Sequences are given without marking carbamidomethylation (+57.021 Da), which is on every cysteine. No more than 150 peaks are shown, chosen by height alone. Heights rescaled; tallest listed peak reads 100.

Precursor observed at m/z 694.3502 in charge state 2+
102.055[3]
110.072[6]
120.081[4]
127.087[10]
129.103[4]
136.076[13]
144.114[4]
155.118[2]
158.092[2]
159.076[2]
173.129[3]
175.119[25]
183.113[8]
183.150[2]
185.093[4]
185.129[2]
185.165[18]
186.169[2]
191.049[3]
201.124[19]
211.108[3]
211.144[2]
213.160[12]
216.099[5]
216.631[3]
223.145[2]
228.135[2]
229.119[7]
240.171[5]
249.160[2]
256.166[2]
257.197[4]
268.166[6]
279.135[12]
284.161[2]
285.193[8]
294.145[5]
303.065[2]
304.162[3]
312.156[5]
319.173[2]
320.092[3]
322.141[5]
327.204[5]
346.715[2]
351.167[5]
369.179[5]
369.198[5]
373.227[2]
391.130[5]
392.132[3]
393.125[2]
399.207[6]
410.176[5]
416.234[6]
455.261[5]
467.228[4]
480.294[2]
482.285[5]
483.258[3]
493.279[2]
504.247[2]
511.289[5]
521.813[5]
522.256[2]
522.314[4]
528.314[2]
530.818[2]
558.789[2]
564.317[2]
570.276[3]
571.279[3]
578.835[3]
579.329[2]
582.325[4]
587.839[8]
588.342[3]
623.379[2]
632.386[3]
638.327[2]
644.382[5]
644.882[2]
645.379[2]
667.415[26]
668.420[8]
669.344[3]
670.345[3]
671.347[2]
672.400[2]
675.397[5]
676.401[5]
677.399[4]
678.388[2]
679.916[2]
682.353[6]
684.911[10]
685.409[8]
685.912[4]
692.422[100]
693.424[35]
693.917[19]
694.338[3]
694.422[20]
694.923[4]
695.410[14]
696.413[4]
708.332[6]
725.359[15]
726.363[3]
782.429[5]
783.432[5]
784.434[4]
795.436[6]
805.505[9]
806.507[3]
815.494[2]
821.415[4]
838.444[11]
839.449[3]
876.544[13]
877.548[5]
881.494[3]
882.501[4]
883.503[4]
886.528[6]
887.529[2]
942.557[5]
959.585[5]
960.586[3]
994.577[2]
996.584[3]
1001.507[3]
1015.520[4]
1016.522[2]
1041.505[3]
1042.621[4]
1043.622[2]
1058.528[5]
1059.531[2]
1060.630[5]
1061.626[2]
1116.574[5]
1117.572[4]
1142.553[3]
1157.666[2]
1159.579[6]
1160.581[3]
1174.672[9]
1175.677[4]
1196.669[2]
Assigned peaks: 102.06 is a1, 136.08 is immonium Y, 158.09 is y1-NH3, 175.12 is y1, 201.12 is a2, 211.11 is b2-H2O, 229.12 is b2, 304.16 is y2, 312.16 is b3-H2O, 322.14 is internal-TGY, 369.18 is b4-H2O, 467.23 is y3, 638.33 is y4, 708.33 is y5-NH3, 725.36 is y5, 726.36 is y5 isotope, 821.42 is y6-NH3, 838.44 is y6, 839.45 is y6 isotope, 1001.51 is y7, 1041.51 is y8-NH3, 1058.53 is y8, 1059.53 is y8 isotope, 1142.55 is y9-NH3, 1159.58 is y9, 1160.58 is y9 isotope
Match: EVTGYISK(carb)YER 90%
Modified residues: carbamylation on K8; Molecular formula: C61H94N16O21; Theoretical neutral mass: 1386.6779 Da; Error: +5.7 ppm; Explained intensity: 19%; Organism: Methanococcus maripaludis

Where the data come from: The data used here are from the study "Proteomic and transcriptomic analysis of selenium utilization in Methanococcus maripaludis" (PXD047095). Origin (species): Methanococcus maripaludis. Conditions of this sample: strain: JJ (DSM 2067); genome: CP026606; material: cells; medium: McSe medium. Proteins were digested with trypsin. MS instrument: Q Exactive | fragmentation: HCD.